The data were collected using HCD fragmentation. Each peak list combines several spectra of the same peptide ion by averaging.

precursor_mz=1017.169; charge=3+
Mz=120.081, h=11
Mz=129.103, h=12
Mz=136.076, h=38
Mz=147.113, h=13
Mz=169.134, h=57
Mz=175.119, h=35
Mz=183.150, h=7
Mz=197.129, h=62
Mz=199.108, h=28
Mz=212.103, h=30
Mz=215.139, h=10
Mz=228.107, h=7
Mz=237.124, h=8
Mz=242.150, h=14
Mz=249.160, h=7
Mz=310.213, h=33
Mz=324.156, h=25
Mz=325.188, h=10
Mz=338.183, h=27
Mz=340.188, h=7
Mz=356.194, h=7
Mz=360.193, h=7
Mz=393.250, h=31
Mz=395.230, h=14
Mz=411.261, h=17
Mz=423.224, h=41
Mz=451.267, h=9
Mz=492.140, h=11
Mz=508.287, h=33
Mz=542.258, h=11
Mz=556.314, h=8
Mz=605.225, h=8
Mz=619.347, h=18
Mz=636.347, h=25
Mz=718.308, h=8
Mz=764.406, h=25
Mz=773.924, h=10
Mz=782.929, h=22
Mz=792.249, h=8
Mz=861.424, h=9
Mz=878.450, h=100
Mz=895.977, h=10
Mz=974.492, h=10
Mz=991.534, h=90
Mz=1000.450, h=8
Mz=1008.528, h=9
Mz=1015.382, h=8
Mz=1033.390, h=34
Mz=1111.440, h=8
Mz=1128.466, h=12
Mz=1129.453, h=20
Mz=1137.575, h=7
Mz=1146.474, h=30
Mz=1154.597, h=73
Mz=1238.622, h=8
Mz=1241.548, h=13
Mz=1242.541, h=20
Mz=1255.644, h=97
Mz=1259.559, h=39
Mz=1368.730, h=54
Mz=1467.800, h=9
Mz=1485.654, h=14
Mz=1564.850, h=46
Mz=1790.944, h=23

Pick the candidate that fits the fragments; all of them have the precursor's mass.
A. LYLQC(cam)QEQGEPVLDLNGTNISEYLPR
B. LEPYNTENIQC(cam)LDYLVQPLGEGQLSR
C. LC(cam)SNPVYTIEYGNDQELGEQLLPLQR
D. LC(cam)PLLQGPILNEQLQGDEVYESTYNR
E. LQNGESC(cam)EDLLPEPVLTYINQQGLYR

Selected: E, LQNGESC(cam)EDLLPEPVLTYINQQGLYR.

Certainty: high
Marked peaks: 136.08 immonium Y | 169.13 int PV-CO | 175.12 y1 | 197.13 int PV | 215.14 int LT | 242.15 b2 | 310.21 int PVL | 324.16 int PEP | 338.18 y2 | 340.19 int LPE | 356.19 b3 | 411.26 int PVLT | 423.22 int PEPV | 451.27 y3 | 492.14 int SC(cam)ED | 508.29 y4 | 542.26 b5 | 636.35 y5 | 764.41 y6 | 773.92 y13-H2O²⁺ | 782.93 y13²⁺ | 861.42 y7-NH3 | 878.45 y7 | 895.98 y15²⁺ | 991.53 y8 | 1015.38 b9-H2O | 1033.39 b9 | 1128.47 b10-H2O | 1129.45 b10-NH3 | 1137.58 y9-NH3 | 1146.47 b10 | 1154.60 y9 | 1238.62 y10-NH3 | 1241.55 b11-H2O | 1242.54 b11-NH3 | 1255.64 y10 | 1259.56 b11 | 1368.73 y11 | 1467.80 y12 | 1485.65 b13 | 1564.85 y13 | 1790.94 y15